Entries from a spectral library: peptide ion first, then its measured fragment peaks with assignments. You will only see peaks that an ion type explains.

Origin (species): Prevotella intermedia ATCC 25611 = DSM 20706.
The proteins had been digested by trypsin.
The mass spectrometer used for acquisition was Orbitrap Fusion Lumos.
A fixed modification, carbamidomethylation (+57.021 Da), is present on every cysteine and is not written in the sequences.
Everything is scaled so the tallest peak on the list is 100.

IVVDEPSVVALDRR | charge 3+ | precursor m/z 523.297
(171.15, 3) int. VV-CO;(175.12, 5) y1;(185.16, 41) a2;(187.11, 2) int. SV;
(199.14, 1) int. VV;(213.16, 20) b2;(215.10, 3) int. VD;(245.08, 1) int. DE;
(313.21, 2) y2-H2O;(331.22, 19) y2;(344.14, 2) int. VDE;(383.23, 1) int. PSVV;
(498.29, 3) y9-NH3 2+;(506.80, 28) y9 2+;(562.31, 8) y10-H2O 2+;(571.32, 38) y10 2+;
(613.34, 2) y5-NH3;(620.32, 1) y11-NH3 2+;(628.83, 30) y11 2+;(630.37, 1) y5;
(669.36, 2) y12-H2O 2+;(678.37, 100) y12 2+;(712.41, 2) y6-NH3;(727.90, 22) y13 2+;
(729.43, 1) y6;(898.51, 1) y8-NH3;(995.56, 3) y9-NH3;(1012.59, 2) y9
Confidence: near certain

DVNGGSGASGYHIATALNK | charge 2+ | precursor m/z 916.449
(129.10, 41) y1-H2O;(130.09, 11) y1-NH3;(147.11, 24) y1;(172.07, 20) int. NG;
(187.11, 100) a2;(215.10, 43) b2;(229.09, 10) int. NGG;(244.13, 29) y2-NH3;
(261.16, 92) y2;(311.14, 10) b3-H2O;(316.13, 9) int. NGGS;(329.15, 20) b3;
(357.21, 13) y3-NH3;(374.24, 37) y3;(386.17, 14) b4;(445.18, 10) int. SGYH;
(445.28, 40) y4;(546.32, 49) y5;(587.81, 10) y11 2+;(617.36, 94) y6;
(651.84, 15) y13 2+;(695.36, 13) y14 2+;(723.87, 17) y15 2+;(730.45, 41) y7;
(752.38, 33) y16 2+;(800.89, 19) y17-NH3 2+;(801.39, 22) y17-NH3 2+ iso1;(809.40, 44) y17 2+;
(867.50, 58) y8;(907.45, 16) precursor-H2O 2+;(907.94, 26) precursor-NH3 2+;(1030.57, 14) y9;
(1074.46, 14) a12;(1087.59, 40) y10;(1102.46, 42) b12;(1157.59, 10) y11-NH3;
(1174.62, 63) y11;(1187.55, 11) a13;(1215.54, 24) b13;(1245.66, 21) y12;
(1286.58, 18) b14;(1302.68, 45) y13;(1369.61, 10) b15-H2O;(1389.71, 27) y14;
(1446.73, 20) y15;(1458.66, 13) b16;(1503.75, 29) y16;(1571.74, 13) b17;
(1617.80, 10) y17
Confidence: near certain